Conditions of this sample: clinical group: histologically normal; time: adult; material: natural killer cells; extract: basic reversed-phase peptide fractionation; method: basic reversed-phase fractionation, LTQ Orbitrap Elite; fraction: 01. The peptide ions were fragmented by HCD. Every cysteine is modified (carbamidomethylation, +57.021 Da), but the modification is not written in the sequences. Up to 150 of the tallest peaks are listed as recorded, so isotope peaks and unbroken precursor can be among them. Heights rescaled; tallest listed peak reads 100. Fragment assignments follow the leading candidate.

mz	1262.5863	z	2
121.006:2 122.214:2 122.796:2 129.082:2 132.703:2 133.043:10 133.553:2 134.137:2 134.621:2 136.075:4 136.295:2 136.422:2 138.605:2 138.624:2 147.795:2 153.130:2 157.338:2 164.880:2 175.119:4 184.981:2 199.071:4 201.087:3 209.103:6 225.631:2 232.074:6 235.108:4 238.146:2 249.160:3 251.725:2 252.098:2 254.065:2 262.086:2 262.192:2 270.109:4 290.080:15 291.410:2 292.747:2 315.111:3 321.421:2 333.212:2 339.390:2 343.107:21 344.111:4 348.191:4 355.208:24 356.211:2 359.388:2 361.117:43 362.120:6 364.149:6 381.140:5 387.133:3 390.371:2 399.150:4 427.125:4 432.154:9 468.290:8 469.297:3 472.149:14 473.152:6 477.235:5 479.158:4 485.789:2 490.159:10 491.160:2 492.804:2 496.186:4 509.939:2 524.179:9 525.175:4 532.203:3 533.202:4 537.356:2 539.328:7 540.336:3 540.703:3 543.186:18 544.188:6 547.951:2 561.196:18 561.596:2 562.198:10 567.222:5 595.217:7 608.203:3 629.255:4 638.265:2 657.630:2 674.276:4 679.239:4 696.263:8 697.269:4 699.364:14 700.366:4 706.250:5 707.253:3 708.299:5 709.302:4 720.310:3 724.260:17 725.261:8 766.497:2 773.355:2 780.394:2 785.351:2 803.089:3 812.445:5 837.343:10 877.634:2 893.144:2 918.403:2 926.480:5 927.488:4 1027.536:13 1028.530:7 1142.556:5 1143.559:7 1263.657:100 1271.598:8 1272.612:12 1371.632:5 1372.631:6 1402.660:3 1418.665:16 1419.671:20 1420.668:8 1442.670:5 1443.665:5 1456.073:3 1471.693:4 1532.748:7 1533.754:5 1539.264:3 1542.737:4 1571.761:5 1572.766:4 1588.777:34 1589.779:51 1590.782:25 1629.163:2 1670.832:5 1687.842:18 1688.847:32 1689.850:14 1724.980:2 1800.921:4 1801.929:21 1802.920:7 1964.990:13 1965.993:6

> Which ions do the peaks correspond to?
y3 at 355.21, y4 at 468.29, y5 at 539.33, y6 at 699.36, y7 at 812.45, y8 at 926.48, y9 at 1027.54, y10 at 1142.56, y11 at 1271.60, y12 at 1418.67, y14 at 1588.78, y15 at 1687.84, y16 at 1800.92, b2 at 201.09, b3 at 361.12, b4 at 490.16, b5 at 561.20, b6 at 724.26, b7 at 837.34, y14-NH3 at 1571.76, y15-NH3 at 1670.83, b3-H2O at 343.11, b4-H2O at 472.15, b5-H2O at 543.19, b6-H2O at 706.25, b8-H2O at 918.40, a5 at 533.20, a6 at 696.26, internal HA at 209.10, internal AC at 232.07, internal AY at 235.11, internal CE-CO at 262.09, internal CE at 290.08, internal AYL at 348.19, internal EAY at 364.15, internal ACEA at 432.15, internal EAYL at 477.24, internal CEAY at 524.18, Imm-C(cam) at 133.04, Imm-Y at 136.08, b3-H2O isotope at 344.11, y3 isotope at 356.21, b3 isotope at 362.12, y4 isotope at 469.30, b4-H2O isotope at 473.15, b4 isotope at 491.16, y5 isotope at 540.34, b5-H2O isotope at 544.19, b5 isotope at 562.20, a6 isotope at 697.27, y6 isotope at 700.37, b6-H2O isotope at 707.25, b6 isotope at 725.26, y8 isotope at 927.49, y9 isotope at 1028.53, y10 isotope at 1143.56, y11 isotope at 1272.61, y12 isotope at 1419.67, y12 2nd isotope at 1420.67, y14-NH3 isotope at 1572.77, y14 isotope at 1589.78, y14 2nd isotope at 1590.78, y15 isotope at 1688.85, y15 2nd isotope at 1689.85

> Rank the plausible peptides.
EACEAYLVGLFEDTNLCAIHAK - 90%

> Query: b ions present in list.
b2, b3, b4, b5, b6 and b7.

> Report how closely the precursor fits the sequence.
The calculated m/z is 1262.5960, so the error is -7.7 ppm.

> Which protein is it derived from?
Histone H3.1 (H3C1, P68431), residues 95 to 116.

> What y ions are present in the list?
y3, y4, y5, y6, y7, y8, y9, y10, y11, y12, y14, y15 and y16.